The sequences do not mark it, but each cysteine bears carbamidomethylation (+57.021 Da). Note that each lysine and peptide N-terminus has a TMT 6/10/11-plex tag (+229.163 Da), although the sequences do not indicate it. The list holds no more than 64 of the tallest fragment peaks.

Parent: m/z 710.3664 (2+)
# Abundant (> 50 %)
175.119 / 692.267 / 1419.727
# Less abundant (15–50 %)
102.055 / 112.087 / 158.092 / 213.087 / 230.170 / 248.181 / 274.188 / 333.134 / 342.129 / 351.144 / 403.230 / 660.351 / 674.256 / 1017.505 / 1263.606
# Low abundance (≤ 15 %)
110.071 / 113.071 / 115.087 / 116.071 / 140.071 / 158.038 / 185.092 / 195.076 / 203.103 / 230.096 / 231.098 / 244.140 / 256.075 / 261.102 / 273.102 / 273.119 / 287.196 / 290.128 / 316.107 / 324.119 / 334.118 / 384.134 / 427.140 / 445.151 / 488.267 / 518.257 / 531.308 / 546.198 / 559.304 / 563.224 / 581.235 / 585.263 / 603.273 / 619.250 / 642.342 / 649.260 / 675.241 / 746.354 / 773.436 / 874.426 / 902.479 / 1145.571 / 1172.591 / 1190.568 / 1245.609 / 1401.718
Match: GGSGATLEDLDR
Assignment confidence: 99%
Mods: only the fixed ones
Elemental formula: C55[13C]4H99N16[15N]O23
Calculated mass: 1418.7204 Da
Mass error: -1.5 ppm
Explained intensity: 41%
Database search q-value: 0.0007
From protein: Breast cancer anti-estrogen resistance protein 1 (BCAR1, P56945)
Protein's organism: Homo sapiens
Neutral mass: 1418.718 Da
Residues whose order the peaks leave open: G1-G4, L10-D11
Ions assigned:
102.055 → immonium E
112.087 → immonium R-NH3
158.092 → y1-NH3
175.119 → y1
230.170 → tag ion
273.119 → y2-NH3
403.230 → y3
488.267 → b4
518.257 → y4
531.308 → a5
559.304 → b5
642.342 → b6-H2O
660.351 → b6
773.436 → b7
902.479 → b8
1017.505 → b9
1245.609 → b11
1419.727 → parent

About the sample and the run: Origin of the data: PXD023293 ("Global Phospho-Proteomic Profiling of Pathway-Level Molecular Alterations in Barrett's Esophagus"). The sample was sourced from Homo sapiens. Experimental condition: material: esophageal biopsy; multiplexed: Barrett's esophagus, paired adjacent normal and non-Barrett's control biopsies. Digestion enzyme: trypsin. Note that the instrument was Q Exactive HF-X. Note that fragments of known charge are reported as if singly charged.